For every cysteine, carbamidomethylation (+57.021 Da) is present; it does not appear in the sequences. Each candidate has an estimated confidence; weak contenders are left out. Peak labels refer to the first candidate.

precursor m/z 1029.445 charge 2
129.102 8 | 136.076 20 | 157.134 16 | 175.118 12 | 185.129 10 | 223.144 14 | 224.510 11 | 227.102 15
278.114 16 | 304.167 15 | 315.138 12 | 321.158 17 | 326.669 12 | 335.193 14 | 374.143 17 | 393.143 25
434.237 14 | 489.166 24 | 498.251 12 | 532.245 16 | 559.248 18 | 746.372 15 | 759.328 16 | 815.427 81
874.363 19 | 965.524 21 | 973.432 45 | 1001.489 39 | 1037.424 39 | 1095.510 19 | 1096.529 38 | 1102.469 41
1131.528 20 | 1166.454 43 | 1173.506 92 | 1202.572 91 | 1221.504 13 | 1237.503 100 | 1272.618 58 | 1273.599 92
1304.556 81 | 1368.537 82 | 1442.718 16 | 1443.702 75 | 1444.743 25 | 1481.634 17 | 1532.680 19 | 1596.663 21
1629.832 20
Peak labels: 335.193 -> y3+ | 498.251 -> y4+ | 759.328 -> y6+ | 874.363 -> y7+ | 1037.424 -> y8+ | 1166.454 -> y9+ | 1237.503 -> y10+ | 1368.537 -> y11+ | 1481.634 -> y12+ | 1596.663 -> y13+ | 185.129 -> b2+ | 129.102 -> y1-H2O+ | 1102.469 -> y9-CH4SO+ | 1173.506 -> y10-CH4SO+ | 559.248 -> b6-H2O+ | 157.134 -> a2+ | 278.114 -> int GGY | 393.143 -> int YDN | 136.076 -> imm Y
Suggested sequence: LAGGYDLMAEYDNM[+15.9949]YSTK - firm
Molecular formula: C89H132N20O32S2
Intensity explained: 39%
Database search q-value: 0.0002
From protein: Antichymotrypsin-2-like isoform X1 (LOC113492637, A0A7E5VCJ0)
Location: 285-302

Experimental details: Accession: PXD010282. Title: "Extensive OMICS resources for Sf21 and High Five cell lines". Organisms in this study: Spodoptera frugiperda and Trichoplusia ni. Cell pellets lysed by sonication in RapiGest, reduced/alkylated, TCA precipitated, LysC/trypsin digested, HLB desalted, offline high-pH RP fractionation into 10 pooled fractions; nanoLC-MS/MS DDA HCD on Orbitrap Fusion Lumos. Recorded for this sample: strain: High Five; material: cells; extract: tryptic peptides, high pH reversed-phase prefractionated; method: MaxQuant Andromeda peak list, HCD FTMS. The peptides result from digestion with trypsin. These are deconvoluted peaks, so an ion of higher charge, the precursor included, can appear at its 1+ m/z.